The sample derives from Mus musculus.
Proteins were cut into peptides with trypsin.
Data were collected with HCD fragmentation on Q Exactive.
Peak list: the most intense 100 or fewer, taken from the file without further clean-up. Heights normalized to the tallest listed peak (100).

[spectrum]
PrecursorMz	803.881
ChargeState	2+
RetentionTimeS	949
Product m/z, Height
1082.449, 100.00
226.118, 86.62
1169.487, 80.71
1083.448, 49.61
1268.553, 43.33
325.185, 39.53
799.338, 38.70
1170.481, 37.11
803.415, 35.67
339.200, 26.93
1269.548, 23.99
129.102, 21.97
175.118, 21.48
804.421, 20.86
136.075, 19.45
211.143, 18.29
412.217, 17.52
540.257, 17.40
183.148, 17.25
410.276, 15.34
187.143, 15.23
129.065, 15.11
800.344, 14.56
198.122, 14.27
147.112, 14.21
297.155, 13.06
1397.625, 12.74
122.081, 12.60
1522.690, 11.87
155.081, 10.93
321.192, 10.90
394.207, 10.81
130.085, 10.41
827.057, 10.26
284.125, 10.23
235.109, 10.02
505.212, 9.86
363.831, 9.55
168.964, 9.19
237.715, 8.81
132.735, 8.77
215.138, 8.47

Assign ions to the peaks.
  136.075 imm. Y
  175.118 y1
  183.148 a2
  198.122 internal-PQ-CO
  211.143 b2
  226.118 internal-PQ
  284.125 internal-PAD
  321.192 b3-H2O
  325.185 internal-PQV
  339.200 b3
  412.217 internal-PQVS
  540.257 y4
  799.338 y7
  800.344 y7 iso1
  1082.449 y10
  1083.448 y10 iso1
  1169.487 y11
  1170.481 y11 iso1
  1268.553 y12
  1269.548 y12 iso1

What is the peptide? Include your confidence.
LPQVSPADSGDYVCR (firm)

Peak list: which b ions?
b2 and b3.